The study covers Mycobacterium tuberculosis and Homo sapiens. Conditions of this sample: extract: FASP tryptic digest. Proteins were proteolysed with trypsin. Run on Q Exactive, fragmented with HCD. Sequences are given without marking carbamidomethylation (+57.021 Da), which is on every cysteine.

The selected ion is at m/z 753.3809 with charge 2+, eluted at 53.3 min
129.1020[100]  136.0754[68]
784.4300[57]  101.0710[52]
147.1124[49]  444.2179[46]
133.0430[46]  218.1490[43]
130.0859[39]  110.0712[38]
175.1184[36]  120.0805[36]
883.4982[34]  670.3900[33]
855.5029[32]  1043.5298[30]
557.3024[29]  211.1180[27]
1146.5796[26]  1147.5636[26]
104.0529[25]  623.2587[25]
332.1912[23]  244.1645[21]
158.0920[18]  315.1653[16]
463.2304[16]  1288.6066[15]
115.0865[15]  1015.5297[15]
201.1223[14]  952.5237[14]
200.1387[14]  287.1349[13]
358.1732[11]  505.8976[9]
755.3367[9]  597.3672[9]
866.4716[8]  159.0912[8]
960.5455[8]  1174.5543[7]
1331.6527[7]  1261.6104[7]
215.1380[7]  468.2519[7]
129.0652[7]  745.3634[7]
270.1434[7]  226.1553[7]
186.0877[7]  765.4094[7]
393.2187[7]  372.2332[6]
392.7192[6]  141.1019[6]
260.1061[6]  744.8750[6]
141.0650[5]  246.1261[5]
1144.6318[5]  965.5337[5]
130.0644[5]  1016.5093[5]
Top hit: ARTDLLNVCMNAK
Confidence: confident, 99%
PTMs: only the fixed ones
Precursor mass error: -1.2 ppm
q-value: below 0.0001
Source protein: Folate receptor gamma (FOLR3, P41439)
Protein positions: 29-41
Protein's organism: Homo sapiens
Neutral mass: 1504.747 Da
Peaks accounted for:
  129.1020 y1-H2O
  784.4300 b7
  147.1124 y1
  444.2179 b4
  133.0430 C(cam) immonium
  218.1490 y2
  130.0859 y1-NH3
  883.4982 b8
  670.3900 b6
  855.5029 a8
  1043.5298 b9
  557.3024 b5
  211.1180 b2-NH3
  104.0529 M immonium
  623.2587 y5
  332.1912 y3
  158.0920 internal NA-CO
  315.1653 y3-NH3
  463.2304 y4
  1288.6066 b11
  1015.5297 a9
  201.1223 y2-NH3
  200.1387 y2-H2O
  866.4716 b8-NH3
  1174.5543 b10
  186.0877 internal NA
  392.7192 b7^2
  260.1061 internal VC
  744.8750 precursor-NH3^2